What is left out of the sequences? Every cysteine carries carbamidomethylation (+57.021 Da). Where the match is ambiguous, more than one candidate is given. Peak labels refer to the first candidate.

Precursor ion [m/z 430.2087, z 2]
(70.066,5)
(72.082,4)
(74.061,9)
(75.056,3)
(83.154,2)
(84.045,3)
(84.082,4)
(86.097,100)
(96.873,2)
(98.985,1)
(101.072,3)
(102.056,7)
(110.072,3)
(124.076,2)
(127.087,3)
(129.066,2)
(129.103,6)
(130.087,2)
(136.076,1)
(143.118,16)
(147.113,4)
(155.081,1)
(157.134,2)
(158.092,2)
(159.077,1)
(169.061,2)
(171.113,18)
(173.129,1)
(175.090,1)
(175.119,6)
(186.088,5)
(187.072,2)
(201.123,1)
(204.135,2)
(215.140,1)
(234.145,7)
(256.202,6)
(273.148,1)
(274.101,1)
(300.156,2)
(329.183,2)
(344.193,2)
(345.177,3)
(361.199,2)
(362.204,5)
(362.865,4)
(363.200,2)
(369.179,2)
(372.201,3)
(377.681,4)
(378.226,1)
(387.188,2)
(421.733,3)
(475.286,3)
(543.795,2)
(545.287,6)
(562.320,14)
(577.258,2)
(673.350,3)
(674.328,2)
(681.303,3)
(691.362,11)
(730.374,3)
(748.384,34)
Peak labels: y1 +R (175.119) | y4 +PCL (545.287) | y4^2 (273.148) | y5 +E (674.328) | b2 +GQ (186.088) | b2-NH3 (169.061) | a2 (158.092) | imm. P (70.066) | imm. E-H2O (84.045) | imm. L/I (86.097) | imm. Q (101.072) | imm. E (102.056)
Possible sequences: {"GQEPCLR": "70%"}
Precursor neutral mass: 858.403 Da

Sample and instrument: Sample details: organism: Synechococcus; treatment: cyanophage infection. The digest was prepared with trypsin. Spectra were recorded on Q Exactive using HCD fragmentation.